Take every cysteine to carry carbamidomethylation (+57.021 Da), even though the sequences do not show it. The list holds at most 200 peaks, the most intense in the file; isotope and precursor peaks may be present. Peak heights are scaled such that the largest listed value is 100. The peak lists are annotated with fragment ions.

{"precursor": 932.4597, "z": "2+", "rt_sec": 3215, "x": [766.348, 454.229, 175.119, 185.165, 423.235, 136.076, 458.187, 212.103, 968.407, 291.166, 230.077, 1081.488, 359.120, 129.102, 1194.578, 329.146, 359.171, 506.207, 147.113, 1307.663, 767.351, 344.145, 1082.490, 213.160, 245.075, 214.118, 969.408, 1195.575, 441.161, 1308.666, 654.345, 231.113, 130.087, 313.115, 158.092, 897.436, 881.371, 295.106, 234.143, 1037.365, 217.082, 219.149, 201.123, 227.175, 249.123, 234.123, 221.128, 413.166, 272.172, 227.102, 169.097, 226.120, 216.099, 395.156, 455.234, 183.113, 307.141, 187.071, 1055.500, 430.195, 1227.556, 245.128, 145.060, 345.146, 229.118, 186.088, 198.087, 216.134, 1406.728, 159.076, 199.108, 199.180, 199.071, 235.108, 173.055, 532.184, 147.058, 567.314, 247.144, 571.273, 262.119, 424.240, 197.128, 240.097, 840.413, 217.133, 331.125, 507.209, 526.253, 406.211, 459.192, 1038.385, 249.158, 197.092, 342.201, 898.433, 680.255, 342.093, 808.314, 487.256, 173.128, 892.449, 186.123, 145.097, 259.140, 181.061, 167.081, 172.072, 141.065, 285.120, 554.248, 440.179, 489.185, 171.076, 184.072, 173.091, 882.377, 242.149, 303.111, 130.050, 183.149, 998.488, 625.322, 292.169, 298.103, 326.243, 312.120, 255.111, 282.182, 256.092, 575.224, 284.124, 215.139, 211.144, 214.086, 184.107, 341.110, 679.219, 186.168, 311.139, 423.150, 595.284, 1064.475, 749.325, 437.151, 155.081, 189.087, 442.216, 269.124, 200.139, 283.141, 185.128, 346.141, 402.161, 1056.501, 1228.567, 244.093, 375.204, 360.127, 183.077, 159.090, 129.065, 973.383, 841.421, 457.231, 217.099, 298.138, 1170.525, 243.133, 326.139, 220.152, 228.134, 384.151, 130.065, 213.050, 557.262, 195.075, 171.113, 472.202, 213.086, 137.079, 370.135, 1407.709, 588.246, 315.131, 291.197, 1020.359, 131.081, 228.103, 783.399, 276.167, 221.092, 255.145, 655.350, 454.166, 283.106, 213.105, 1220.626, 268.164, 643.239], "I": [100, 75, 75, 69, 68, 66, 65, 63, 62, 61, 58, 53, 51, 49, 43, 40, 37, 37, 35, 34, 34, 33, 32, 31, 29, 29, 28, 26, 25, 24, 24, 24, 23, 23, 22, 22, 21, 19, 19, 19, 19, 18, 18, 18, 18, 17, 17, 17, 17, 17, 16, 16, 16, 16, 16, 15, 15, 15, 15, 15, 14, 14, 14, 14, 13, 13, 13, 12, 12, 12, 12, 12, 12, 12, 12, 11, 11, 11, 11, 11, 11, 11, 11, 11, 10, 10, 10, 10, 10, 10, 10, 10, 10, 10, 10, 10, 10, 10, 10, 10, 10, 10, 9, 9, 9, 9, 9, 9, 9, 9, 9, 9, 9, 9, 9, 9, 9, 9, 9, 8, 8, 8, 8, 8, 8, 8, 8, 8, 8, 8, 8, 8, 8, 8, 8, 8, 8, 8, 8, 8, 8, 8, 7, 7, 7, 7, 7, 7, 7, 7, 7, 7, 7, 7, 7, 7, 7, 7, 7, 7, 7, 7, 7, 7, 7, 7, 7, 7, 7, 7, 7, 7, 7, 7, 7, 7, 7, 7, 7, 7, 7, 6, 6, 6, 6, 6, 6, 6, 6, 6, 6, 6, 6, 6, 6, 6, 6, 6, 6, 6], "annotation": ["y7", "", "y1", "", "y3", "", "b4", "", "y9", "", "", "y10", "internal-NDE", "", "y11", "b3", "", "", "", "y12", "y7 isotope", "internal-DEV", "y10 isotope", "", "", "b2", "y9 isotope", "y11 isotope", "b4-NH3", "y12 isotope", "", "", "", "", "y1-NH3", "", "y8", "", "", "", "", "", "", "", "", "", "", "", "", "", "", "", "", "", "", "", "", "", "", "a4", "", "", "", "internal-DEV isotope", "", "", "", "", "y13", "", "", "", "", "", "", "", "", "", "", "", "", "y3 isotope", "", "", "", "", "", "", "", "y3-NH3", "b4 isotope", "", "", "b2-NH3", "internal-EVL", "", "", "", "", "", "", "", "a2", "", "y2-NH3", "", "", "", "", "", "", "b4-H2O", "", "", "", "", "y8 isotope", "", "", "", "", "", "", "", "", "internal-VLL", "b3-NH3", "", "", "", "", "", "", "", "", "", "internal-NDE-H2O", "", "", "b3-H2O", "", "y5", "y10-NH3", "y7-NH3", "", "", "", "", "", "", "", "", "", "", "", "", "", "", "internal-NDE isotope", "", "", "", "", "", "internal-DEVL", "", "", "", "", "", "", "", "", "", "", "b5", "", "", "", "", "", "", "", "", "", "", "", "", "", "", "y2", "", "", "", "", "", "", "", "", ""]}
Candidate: VNDEVLLLSDGNGDFTR
Reliability: 0.99
Also possible: none found
Modified residues: none; Error: +2.1 ppm; Explained intensity: 34%; Bonds covered: 13 of 16; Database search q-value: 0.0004; Observed mass: 1862.905 Da

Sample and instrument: Digestion: trypsin. Precursors were fragmented using HCD.